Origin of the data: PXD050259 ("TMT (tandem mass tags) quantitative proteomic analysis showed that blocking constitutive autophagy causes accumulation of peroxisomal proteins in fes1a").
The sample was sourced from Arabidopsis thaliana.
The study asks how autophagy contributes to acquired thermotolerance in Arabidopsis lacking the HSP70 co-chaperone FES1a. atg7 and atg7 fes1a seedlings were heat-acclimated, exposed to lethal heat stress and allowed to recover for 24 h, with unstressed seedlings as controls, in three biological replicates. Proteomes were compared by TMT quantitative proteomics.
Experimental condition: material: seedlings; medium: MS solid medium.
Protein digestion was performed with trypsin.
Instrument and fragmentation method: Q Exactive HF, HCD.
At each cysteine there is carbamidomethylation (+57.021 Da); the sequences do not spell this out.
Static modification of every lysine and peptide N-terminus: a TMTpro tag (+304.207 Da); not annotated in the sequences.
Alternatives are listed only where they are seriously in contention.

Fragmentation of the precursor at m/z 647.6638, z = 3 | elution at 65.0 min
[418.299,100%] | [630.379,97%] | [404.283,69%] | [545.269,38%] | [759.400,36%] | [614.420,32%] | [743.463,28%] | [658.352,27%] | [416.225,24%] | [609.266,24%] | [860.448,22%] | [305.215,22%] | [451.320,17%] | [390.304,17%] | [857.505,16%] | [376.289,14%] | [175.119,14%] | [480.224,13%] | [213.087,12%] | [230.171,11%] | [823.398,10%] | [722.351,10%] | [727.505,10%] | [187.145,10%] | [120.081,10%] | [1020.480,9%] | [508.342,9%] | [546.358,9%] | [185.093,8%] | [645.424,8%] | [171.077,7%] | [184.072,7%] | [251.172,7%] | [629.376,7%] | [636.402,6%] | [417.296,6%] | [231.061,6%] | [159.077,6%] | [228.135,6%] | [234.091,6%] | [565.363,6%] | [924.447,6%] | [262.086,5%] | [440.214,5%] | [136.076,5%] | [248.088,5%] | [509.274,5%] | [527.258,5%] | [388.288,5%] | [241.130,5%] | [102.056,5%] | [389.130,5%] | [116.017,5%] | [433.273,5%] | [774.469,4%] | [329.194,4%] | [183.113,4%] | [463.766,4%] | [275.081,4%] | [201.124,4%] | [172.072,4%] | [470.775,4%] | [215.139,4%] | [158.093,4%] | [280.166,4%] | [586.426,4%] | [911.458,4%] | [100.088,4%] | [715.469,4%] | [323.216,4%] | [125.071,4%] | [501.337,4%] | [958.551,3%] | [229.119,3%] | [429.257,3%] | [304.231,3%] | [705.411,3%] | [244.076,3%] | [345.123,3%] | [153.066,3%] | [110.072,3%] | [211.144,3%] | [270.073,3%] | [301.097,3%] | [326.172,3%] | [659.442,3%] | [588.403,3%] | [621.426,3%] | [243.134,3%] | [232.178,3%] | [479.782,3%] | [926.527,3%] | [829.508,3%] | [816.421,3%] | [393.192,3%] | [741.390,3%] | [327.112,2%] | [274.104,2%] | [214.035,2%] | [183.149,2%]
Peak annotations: y1 = 175.119, y3 = 393.192, y4 = 480.224, y5 = 609.266, y6 = 722.351, y7 = 823.398, y8 = 924.447, b1 = 418.299, b3 = 630.379, b4 = 743.463, b5 = 857.505, y1-NH3 = 158.093, y2-NH3++ = 153.066, y3-CH4SO = 329.194, y4-CH4SO = 416.225, y5-CH4SO = 545.269, y6-CH4SO = 658.352, y7-CH4SO = 759.400, y8-CH4SO = 860.448, y9-CH4SO = 1020.480, a1 = 390.304, a4 = 715.469, a5 = 829.508, internal PDL = 326.172, internal PDLN = 440.214, immonium E = 102.056, whole tag = 305.215
Assignment: LPDLNCTTIESAM[Oxidation]R (high)
Chemical formula: C74[13C]7H138N20[15N]2O28S2; Calculated mass: 1939.9668 Da; Bonds covered: 11 of 13; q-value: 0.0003; Precursor neutral mass: 1939.970 Da; Order not shown by the fragments: P2-D3, A12-M13